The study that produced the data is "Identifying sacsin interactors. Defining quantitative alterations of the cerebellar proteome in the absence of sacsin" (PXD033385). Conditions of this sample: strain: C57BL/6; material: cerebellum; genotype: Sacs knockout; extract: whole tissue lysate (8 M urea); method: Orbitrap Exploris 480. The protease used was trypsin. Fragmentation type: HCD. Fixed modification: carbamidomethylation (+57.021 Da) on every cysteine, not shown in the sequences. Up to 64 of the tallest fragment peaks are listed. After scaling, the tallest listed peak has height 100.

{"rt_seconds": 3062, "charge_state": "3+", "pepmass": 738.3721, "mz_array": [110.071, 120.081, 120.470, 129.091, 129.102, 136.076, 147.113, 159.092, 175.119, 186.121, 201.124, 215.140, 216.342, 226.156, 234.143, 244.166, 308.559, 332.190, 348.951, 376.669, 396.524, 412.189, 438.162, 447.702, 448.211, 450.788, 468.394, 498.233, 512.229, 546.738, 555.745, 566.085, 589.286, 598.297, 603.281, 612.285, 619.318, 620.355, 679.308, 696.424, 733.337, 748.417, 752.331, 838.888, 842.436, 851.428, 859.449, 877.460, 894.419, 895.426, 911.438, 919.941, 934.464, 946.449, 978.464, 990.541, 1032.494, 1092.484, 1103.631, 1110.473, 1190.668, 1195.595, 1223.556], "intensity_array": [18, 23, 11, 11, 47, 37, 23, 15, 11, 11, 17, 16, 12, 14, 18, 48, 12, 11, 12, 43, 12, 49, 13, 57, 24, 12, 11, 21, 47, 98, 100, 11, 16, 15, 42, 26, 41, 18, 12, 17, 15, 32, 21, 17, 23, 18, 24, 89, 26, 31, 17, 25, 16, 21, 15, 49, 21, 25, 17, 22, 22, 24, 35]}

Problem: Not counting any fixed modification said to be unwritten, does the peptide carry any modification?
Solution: No.

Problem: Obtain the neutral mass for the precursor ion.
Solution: 2212.094 Da, calculated as (m/z − 1.00728) × 3.

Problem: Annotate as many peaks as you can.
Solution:
147.113  y1
234.143  y2
620.355  y6
748.417  y7
877.460  y8
990.541  y9
1103.631  y10
1190.668  y11
752.331  b6
376.669  b6(2+)
412.189  b7(2+)
894.419  b8
447.702  b8(2+)
512.229  b9(2+)
1110.473  b10
555.745  b10(2+)
1223.556  b11
612.285  b11(2+)
733.337  b13(2+)
129.102  y1-H2O
201.124  y4-NH3(2+)
859.449  y8-H2O
1092.484  b10-H2O
546.738  b10-H2O(2+)
603.281  b11-H2O(2+)
838.888  b15-H2O(2+)
110.071  Imm-H

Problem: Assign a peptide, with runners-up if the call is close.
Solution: LRDHDDAAESLIEQTTALSK [99%]

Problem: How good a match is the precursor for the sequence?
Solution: Referenced to the computed m/z of 738.3730, the error is -1.2 ppm.

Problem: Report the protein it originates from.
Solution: FGFR1 oncogene partner 2 homolog (Fgfr1op2, Q9CRA9, Mus musculus), residues 19 to 38.

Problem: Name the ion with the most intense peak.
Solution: The ion b10(2+) gives the peak at m/z 555.745; it corresponds to the first 10 residues (LRDHDDAAES), charge 2+.

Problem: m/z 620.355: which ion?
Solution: m/z 620.355 is due to y6, that is, the last 6 residues (TTALSK), charge 1+.